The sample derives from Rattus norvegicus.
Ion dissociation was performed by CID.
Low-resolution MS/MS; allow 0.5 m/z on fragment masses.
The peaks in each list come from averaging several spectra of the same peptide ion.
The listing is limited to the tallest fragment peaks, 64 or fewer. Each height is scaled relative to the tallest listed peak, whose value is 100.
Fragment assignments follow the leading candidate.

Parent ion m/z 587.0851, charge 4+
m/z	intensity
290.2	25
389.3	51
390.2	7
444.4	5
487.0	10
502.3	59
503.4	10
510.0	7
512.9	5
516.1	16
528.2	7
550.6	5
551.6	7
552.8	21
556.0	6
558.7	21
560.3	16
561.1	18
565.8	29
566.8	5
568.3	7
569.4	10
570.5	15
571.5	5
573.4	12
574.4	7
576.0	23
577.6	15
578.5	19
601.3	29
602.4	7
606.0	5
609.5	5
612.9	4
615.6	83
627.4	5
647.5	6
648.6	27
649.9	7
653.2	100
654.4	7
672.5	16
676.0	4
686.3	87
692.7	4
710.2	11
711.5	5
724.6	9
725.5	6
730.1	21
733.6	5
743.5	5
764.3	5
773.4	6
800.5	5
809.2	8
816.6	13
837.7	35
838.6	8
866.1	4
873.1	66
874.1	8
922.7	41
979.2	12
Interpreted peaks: 290.2 (y2), 389.3 (y3), 390.2 (y3 isotope), 487.0 (b15(3+)), 502.3 (y4), 503.4 (y4 isotope), 516.1 (b16(3+)), 558.7 (b17(3+)), 577.6 (y17(3+)), 601.3 (y5), 602.4 (y5 isotope), 612.9 (b13(2+)), 615.6 (b19(3+)), 648.6 (b14(2+)), 653.2 (b20(3+)), 672.5 (y6), 686.3 (b21(3+)), 724.6 (b22(3+)), 730.1 (b15(2+)), 800.5 (y7), 837.7 (b17(2+)), 873.1 (b18(2+)), 922.7 (b19(2+)), 979.2 (b20(2+))
What it could be:
* KVISTSKAPAAIGAYSQAVLVDR, probability 99%
Modifications: none
Matched intensity: 68%